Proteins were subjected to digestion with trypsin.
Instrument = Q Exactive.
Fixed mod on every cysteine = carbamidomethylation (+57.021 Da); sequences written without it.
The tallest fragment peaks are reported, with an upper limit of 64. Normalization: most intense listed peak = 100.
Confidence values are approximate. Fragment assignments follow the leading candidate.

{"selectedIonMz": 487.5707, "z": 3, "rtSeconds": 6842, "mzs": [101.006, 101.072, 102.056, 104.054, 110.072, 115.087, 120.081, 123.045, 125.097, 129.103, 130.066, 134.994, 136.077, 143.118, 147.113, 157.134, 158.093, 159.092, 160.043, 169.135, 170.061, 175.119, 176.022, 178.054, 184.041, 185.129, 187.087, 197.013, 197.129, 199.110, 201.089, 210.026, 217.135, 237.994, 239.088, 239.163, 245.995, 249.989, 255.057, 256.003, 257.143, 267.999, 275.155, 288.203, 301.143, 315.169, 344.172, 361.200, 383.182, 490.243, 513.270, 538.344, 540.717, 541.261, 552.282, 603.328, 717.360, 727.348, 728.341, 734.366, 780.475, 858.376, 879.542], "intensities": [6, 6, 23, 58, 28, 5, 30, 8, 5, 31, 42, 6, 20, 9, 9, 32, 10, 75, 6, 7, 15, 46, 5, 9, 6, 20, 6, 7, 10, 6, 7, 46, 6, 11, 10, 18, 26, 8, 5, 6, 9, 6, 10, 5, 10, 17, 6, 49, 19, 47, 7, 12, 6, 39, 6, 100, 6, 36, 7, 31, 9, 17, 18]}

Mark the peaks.
y_1 = 175.12; y_2 = 361.20; y_3 = 490.24; y_4 = 603.33; y_5 = 734.37; b_3 = 315.17; b_5 = 541.26; b_6 = 727.35; b_7 = 858.38; y_1-NH3 = 158.09; y_2-NH3 = 344.17; a_5 = 513.27; E immonium = 102.06; M immonium = 104.05; W immonium = 159.09

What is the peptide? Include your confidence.
KGEPEWMLEWR (firm)

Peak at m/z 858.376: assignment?
Assignment for m/z 858.376: b_7, i.e. the first 7 residues (KGEPEWM), charge 1+.